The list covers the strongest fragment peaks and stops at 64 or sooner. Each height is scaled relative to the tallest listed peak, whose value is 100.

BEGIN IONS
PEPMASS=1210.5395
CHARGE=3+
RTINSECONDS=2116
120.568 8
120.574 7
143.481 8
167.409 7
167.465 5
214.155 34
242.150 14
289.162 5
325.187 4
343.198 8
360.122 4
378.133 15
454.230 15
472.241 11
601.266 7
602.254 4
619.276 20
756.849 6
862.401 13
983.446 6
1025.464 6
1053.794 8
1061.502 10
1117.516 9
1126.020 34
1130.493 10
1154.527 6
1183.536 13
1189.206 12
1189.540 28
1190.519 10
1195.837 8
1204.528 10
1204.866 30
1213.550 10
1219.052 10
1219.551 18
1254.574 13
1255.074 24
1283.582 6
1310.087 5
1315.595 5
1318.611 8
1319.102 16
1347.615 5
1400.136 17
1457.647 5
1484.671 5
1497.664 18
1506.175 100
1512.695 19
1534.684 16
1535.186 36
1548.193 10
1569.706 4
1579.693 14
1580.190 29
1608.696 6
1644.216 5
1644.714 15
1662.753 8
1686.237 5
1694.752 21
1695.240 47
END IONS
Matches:
- (+57.02)-ALTEM(+15.99)PDYQAADERPNNQPTTSTYGTANTENR - moderate
Marked peaks: {"a2": 214.155, "b2": 242.150, "y2": 289.162, "b3-H2O": 325.187, "b3": 343.198, "int(M(+15.99)PD)": 360.122, "int(TEM(+15.99))": 378.133, "b4-H2O": 454.230, "b4": 472.241, "b5-H2O": 601.266, "b5": 619.276, "y14 2+": 756.849, "y8": 862.401, "y18 2+": 983.446, "y9": 1025.464, "y19 2+": 1061.502, "y20-NH3 2+": 1117.516, "y20 2+": 1126.020, "y21 2+": 1183.536, "precursor-CH4SO 3+": 1189.206, "precursor-CH4SO 3+ M+1": 1189.540, "precursor-H2O 3+": 1204.528, "precursor-NH3 3+": 1204.866, "y11": 1213.550, "y22 2+": 1219.052, "y22 2+ M+1": 1219.551, "y23 2+": 1254.574, "y23 2+ M+1": 1255.074, "y24-NH3 2+": 1310.087, "y24 2+": 1318.611, "y24 2+ M+1": 1319.102, "y25 2+": 1400.136, "y26 2+": 1457.647, "y27-NH3 2+": 1497.664, "y27 2+": 1506.175, "y14": 1512.695, "y28 2+": 1579.693, "y28 2+ M+1": 1580.190, "y29 2+": 1644.216, "y29 2+ M+1": 1644.714, "y30-NH3 2+": 1686.237, "y30 2+": 1694.752, "y30 2+ M+1": 1695.240}

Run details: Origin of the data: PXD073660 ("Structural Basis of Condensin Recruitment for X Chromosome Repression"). Material from Caenorhabditis elegans was analysed. Sample conditions: treatment: BS3 cross-linking; dose: 0.5 mM BS3; extract: in-gel trypsin digest of cross-linked bands. Digestion of the proteins employed trypsin. Mass spectrometer: Orbitrap Ascend.